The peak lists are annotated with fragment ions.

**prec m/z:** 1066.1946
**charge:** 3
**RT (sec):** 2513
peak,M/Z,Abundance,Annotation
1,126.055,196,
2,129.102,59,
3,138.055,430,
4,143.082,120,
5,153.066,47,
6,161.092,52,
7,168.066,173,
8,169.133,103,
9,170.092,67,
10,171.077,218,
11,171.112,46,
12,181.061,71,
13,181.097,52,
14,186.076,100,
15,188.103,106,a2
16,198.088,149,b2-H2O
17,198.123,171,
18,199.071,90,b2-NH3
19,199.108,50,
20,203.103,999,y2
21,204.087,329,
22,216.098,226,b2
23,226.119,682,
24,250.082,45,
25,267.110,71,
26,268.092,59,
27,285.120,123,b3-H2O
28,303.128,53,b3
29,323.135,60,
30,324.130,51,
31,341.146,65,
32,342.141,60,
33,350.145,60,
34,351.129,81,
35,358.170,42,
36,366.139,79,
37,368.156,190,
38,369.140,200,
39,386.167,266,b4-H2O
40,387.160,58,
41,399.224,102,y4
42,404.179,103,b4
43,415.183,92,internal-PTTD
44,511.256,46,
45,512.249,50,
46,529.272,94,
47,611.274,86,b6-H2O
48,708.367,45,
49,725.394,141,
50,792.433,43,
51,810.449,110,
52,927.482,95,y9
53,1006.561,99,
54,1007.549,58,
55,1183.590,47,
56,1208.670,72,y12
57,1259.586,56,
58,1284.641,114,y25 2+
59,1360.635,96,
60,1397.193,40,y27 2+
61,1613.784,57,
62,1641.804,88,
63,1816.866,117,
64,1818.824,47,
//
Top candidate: QSSTPQPTTDASSQDRSITPAIKQNGTPVPS (probable, 90%)
PTMs: none
Formula: C132H218N40O52
Monoisotopic mass: 3195.5644 Da
Measured neutral mass: 3195.562 Da

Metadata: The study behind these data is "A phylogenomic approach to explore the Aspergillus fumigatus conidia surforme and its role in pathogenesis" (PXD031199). Recorded for this sample: material: conidial surface peptides (trypsin shaving); medium: potato dextrose agar. Protein cleavage by trypsin. For these measurements the instrument was Q Exactive HF.